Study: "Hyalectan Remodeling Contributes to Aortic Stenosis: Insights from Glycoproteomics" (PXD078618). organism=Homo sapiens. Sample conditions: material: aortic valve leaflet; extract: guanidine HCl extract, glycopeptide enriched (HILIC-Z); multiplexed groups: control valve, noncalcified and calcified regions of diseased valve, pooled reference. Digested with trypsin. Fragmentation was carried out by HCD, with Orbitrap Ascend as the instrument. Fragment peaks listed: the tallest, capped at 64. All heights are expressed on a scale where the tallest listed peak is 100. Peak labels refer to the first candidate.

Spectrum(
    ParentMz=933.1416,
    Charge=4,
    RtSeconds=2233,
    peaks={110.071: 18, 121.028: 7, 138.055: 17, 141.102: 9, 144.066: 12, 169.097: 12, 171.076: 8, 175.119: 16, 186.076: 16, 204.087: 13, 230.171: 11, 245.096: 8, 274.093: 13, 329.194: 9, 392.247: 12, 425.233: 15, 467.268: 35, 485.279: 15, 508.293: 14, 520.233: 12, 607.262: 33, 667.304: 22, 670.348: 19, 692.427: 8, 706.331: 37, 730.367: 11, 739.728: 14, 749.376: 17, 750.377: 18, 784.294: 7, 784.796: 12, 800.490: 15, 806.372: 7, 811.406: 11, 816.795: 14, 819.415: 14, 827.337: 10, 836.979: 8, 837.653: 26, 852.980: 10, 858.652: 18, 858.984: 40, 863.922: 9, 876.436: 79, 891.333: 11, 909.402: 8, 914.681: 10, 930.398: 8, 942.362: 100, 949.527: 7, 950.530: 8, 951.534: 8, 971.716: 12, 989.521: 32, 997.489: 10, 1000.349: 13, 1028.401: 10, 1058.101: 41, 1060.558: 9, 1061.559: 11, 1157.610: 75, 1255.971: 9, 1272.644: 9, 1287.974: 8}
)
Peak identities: 110.071 imm H, 141.102 PA-CO internal, 169.097 PA internal, 175.119 y1, 245.096 PM[+15.9949] internal, 392.247 b1, 520.233 y4, 607.262 y5, 667.304 b3, 706.331 y6, 819.415 y7, 827.337 b4, 876.436 y8, 942.362 b5, 989.521 y9, 1060.558 y10, 1061.559 y10 13C, 1157.610 y11, 1272.644 y12
Potential peptides: {"[+304.2071]-SC[+57.0215]DC[+57.0215]DPM[+15.9949]GSQDGGRC[+57.0215]DSHDDPALGLVSGQC[+57.0215]R": "98%"}
Mods: a TMTpro tag on the N-terminus, carbamidomethylation on C2, carbamidomethylation on C4, oxidation on M7, carbamidomethylation on C15 and carbamidomethylation on C30; Elemental formula: C137[13C]7H230N46[15N]2O58S5; Mass error: +1.9 ppm; Matched intensity: 46%; Backbone bonds with an ion: 14 of 30; Protein match: Laminin subunit beta-2 (LAMB2, P55268); Species: Homo sapiens; Measured neutral mass: 3728.537 Da; Order taken from the database: C2-D3, P6-D19, G28-C30